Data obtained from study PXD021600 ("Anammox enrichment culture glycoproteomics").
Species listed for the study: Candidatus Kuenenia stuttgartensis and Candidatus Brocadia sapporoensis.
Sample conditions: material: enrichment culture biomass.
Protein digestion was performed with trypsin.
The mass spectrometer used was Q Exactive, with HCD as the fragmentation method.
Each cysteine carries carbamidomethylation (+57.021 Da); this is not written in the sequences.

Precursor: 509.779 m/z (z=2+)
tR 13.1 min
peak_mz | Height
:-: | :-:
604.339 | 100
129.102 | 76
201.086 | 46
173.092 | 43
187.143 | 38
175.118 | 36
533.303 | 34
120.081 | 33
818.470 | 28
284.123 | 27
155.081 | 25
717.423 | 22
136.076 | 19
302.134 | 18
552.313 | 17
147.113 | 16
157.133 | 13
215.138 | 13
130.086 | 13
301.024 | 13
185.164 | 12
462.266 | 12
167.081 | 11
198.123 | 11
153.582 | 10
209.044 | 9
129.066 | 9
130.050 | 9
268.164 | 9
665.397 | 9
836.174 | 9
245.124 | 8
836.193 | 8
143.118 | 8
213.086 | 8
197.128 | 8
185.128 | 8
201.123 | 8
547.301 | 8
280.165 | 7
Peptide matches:
* AETIAASISR (firm, 99%)
Modified residues: none; Elemental formula: C42H75N13O16; Calculated monoisotopic mass: 1017.5455 Da; Explained intensity: 57%; Bonds covered: 6 of 9
Fragment annotation:
604.339,y6
201.086,b2
173.092,a2
187.143,TI-CO internal
175.118,y1
533.303,y5
818.470,y8
284.123,b3-H2O
717.423,y7
302.134,b3
157.133,IA-CO internal
215.138,TI internal
462.266,y4
245.124,y2-NH3
197.128,TI-H2O internal
185.128,IA internal
201.123,SI internal